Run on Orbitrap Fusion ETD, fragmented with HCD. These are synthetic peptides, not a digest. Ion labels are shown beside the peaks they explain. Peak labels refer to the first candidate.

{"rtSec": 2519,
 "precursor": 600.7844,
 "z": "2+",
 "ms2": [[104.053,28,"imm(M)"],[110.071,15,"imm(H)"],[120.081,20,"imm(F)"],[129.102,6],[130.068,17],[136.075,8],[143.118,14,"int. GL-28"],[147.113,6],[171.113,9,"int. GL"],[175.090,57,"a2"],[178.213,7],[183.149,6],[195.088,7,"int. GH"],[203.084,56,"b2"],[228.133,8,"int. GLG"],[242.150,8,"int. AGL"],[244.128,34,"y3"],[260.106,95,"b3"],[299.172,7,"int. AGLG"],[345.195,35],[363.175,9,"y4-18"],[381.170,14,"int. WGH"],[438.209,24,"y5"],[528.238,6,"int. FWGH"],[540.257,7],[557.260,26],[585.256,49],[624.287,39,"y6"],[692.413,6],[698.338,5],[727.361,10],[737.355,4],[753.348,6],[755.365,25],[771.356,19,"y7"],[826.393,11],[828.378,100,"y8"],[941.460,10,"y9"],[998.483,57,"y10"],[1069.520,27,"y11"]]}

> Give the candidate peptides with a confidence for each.
MAGLGFWGHPAG - 99%

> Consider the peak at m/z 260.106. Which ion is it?
The annotation at m/z 260.106 is b3, which stands for the first 3 residues (MAG), charge 1+.